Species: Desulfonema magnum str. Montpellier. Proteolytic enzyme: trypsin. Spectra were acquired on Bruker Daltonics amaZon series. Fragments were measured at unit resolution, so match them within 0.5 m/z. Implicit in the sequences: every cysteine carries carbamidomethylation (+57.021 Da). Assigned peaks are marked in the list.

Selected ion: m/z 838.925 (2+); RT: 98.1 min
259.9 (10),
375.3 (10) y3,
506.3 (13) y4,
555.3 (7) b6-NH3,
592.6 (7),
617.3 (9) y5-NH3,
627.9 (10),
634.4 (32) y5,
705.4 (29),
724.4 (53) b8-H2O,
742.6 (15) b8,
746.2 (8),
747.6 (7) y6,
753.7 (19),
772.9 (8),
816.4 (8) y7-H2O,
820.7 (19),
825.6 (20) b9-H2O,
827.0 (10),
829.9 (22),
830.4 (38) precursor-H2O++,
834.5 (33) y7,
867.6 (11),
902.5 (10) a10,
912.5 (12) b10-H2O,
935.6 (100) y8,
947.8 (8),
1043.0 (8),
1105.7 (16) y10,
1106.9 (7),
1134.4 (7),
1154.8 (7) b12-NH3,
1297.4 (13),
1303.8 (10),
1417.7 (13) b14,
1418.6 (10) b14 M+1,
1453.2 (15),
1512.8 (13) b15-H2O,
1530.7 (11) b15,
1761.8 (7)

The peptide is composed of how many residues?
16 amino acid residues.

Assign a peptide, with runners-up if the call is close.
VAGTNEGITSLQMDIK
Conf.: firm, 99%
Competing matches: none in contention

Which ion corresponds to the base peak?
The peak at m/z 935.6 is assigned to y8, which represents the last 8 residues (TSLQMDIK), charge 1+.

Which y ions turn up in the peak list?
y3, y4, y5, y6, y7, y8 and y10.

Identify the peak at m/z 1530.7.
The peak at m/z 1530.7 is the ion b15, which here means the first 15 residues (VAGTNEGITSLQMDI), charge 1+.